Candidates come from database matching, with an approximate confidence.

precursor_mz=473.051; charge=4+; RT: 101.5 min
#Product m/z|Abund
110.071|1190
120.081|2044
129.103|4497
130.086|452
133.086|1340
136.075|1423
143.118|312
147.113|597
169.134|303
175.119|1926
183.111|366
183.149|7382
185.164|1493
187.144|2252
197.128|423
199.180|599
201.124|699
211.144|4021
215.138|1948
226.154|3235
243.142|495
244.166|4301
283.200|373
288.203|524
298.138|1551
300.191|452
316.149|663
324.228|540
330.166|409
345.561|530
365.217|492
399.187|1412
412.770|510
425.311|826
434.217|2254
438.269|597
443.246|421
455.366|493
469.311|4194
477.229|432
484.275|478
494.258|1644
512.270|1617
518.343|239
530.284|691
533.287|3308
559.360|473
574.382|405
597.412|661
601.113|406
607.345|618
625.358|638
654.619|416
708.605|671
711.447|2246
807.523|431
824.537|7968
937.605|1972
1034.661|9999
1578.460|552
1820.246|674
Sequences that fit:
* LTLDSIVLPILNKPKPK: secure
Modifications: none; Molecular formula: C89H157N21O23; Theoretical neutral mass: 1888.1761 Da; Explained intensity: 71%; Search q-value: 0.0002; Precursor neutral mass: 1888.175 Da
Ion assignments:
y9	1034.661
y7	824.537
int(LP-28)	183.149
y1-18	129.103
y2	244.166
y4	469.311
int(LP)	211.144
y2-18	226.154
a2	187.144
y6	711.447
y8	937.605
b2	215.138
b5-18	512.270
int(LDS-18)	298.138
int(SI)	201.124
b5	530.284
int(LDS)	316.149
y5	597.412
b6-18	625.358
int(PILN)	438.269
y1	147.113
int(LPI)	324.228
y9^3	345.561
y7^2	412.770
int(NK)	243.142
int(SIV)	300.191
y1-17	130.086
y7-17	807.523
b2-18	197.128
b4	443.246
int(TLD)	330.166
y10^2	574.382
int(SI-18)	183.111

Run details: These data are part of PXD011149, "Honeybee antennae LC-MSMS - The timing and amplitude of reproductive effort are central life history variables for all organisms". This one is from Apis mellifera. Digest: trypsin. For these measurements the instrument was Q Exactive.